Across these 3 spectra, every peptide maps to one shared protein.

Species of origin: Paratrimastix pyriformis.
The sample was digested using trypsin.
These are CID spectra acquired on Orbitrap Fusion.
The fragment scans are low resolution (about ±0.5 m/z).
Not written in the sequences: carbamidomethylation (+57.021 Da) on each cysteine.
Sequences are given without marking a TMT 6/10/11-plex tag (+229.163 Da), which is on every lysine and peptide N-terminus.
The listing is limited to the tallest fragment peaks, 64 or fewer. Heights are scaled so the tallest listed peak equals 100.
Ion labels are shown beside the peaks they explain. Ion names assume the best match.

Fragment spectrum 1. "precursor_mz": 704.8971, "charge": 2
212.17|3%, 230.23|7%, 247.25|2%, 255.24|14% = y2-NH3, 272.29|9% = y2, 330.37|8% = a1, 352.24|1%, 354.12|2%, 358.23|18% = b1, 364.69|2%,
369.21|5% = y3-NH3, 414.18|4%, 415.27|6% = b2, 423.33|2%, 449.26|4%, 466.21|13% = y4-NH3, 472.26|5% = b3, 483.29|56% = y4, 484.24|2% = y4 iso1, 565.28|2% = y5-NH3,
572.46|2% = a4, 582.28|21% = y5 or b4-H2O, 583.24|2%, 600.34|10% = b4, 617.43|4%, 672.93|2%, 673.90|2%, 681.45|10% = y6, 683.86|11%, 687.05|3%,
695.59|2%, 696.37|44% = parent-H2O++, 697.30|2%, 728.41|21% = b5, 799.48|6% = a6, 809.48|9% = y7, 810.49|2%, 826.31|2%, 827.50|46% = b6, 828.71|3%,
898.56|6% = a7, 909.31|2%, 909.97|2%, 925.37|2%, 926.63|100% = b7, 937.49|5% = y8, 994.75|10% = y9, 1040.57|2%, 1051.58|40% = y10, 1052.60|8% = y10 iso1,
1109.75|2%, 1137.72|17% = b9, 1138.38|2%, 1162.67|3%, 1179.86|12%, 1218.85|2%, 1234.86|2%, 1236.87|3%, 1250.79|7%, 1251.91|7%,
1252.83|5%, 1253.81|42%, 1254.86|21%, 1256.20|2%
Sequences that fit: {"QGGQQVVPNPR": 0.99}

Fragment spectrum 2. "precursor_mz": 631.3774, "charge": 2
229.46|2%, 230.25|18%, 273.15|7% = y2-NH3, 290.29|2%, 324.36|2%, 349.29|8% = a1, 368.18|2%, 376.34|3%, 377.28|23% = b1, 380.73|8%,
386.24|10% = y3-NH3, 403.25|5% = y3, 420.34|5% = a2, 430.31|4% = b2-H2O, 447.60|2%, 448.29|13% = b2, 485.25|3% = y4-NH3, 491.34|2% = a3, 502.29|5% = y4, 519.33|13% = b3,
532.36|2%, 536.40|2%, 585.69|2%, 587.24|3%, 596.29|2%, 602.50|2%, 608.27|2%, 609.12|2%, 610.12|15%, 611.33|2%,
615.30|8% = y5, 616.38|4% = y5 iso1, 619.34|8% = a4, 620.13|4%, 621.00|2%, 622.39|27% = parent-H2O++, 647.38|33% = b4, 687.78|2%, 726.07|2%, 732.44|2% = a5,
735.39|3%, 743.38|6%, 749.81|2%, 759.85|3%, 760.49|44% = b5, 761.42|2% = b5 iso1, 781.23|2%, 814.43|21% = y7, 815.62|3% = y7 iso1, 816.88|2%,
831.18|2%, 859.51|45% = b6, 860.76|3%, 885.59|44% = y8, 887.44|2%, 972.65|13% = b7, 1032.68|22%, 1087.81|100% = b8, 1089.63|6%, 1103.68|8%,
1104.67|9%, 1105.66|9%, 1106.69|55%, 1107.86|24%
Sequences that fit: {"FAAQLVLDR": 0.99}

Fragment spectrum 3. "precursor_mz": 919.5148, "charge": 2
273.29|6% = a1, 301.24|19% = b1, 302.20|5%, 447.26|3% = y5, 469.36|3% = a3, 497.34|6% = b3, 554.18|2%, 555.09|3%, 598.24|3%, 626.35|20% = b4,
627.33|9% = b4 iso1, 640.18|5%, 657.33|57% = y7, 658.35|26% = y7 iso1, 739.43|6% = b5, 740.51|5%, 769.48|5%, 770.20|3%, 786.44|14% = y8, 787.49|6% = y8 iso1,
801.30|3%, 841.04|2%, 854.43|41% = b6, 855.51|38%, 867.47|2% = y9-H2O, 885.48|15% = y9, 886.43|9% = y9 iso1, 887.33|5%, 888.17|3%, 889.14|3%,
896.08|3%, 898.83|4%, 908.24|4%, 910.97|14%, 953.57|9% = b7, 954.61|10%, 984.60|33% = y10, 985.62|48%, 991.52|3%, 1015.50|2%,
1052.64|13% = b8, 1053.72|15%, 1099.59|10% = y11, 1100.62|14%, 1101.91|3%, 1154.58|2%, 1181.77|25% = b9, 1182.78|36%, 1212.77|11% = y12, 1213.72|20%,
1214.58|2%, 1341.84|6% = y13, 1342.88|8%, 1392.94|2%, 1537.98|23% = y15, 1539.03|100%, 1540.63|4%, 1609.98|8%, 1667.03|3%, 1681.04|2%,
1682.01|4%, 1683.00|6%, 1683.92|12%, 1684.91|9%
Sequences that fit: {"APVELDVVEPLGGASR": 0.99}

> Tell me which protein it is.
Heat shock 70 kDa protein 14 (PAPYR_6858, A0ABQ8UEE5).

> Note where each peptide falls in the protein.
APVELDVVEPLGGASR (368-383), FAAQLVLDR (444-452), QGGQQVVPNPR (453-463).

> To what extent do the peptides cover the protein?
The protein has 1232 residues and they cover 36 of them (3%).